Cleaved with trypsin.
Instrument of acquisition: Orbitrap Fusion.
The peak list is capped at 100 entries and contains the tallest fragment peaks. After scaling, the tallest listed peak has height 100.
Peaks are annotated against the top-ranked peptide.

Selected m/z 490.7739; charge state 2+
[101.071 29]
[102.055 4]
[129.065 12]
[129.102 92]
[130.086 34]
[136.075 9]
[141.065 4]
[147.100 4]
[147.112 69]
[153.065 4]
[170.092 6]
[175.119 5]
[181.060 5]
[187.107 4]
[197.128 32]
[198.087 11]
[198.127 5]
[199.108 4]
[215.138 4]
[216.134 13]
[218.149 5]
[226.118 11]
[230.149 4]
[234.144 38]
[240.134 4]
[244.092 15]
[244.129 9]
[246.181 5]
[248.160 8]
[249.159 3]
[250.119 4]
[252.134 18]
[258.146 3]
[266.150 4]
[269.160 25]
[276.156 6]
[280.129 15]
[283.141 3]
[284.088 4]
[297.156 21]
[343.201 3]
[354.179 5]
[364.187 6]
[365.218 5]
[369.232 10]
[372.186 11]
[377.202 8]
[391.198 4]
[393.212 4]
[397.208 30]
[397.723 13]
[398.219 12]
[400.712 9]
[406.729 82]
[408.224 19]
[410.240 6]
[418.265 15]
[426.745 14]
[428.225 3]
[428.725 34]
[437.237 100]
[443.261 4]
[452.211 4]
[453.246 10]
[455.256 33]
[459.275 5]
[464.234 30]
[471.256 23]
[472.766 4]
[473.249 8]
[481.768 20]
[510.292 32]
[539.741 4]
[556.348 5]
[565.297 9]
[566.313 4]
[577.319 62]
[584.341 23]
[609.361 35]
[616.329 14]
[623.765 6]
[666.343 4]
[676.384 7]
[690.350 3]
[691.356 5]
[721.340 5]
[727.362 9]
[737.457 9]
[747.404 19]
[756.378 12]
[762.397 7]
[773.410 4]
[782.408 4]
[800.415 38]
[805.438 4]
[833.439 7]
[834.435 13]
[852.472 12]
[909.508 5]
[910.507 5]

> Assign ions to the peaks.
y1-H2O at 129.102, y1 at 147.112, y2 at 234.144, y5 at 609.361, y1-NH3 at 130.086, y8++ at 455.256, y4 at 510.292, y3 at 397.208, a2 at 101.071, b5 at 471.256, b6 at 584.341, p-H2O++ at 481.768, b7 at 747.404, b3 at 244.092, y7++ at 426.745, b8 at 834.435, y2-H2O at 216.134, b2 at 129.065, b4 at 372.186, b5-H2O at 453.246, y6++ at 369.232, Imm-Y at 136.075, y6 at 737.457, internal IYS at 364.187, y8 iso1 at 910.507, a6 at 556.348, b4-H2O at 354.179, y8 at 909.508, a5 at 443.261

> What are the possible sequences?
AGDKVIYSK (confidence 99%)

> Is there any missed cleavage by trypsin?
Missed cleavages: 1; C-terminal to K4.

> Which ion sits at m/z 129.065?
The ion b2 accounts for m/z 129.065: the first 2 residues (AG), charge 1+.

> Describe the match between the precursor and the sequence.
The mass error is -0.6 ppm, as the calculated m/z is 490.7742.